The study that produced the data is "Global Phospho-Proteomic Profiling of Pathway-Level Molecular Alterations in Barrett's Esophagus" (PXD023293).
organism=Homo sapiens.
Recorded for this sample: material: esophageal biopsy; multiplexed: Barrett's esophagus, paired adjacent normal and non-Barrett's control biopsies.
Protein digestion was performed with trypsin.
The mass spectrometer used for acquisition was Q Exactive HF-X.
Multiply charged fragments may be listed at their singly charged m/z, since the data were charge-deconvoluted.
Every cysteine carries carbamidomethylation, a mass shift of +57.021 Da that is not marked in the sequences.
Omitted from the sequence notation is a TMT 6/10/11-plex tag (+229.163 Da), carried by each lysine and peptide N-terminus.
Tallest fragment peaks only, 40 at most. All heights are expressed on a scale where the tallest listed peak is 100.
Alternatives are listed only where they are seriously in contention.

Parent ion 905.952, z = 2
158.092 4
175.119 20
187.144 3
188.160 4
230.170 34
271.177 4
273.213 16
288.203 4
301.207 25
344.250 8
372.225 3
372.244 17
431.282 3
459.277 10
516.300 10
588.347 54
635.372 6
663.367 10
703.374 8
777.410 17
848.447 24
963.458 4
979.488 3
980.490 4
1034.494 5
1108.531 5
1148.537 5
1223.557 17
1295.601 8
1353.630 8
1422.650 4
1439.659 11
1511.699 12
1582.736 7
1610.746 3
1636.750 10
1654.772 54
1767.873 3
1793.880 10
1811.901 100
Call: AASGFNAMEDAQTLR (confidence 0.99)
Modifications: only the fixed ones | Elemental formula: C73[13C]4H124N21[15N]O26S | Theoretical neutral mass: 1809.8882 Da | Explained intensity: 62% | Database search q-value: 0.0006 | From protein: Annexin A4 (ANXA4, P09525) | Position in protein: 10-24 | Measured neutral mass: 1809.889 Da
Identified fragments: 175.12 [y1], 288.20 [y2], 588.35 [y5], 703.37 [y6], 963.46 [y8], 1034.49 [y9], 1148.54 [y10], 1295.60 [y11], 1439.66 [y13], 301.21 [b1], 372.24 [b2], 459.28 [b3], 516.30 [b4], 663.37 [b5], 777.41 [b6], 848.45 [b7], 979.49 [b8], 1108.53 [b9], 1223.56 [b10], 1422.65 [b12], 158.09 [y1-NH3], 271.18 [y2-NH3], 372.23 [y3-NH3], 273.21 [a1], 344.25 [a2], 431.28 [a3], 635.37 [a5], 230.17 [intact tag], 980.49 [b8 M+1]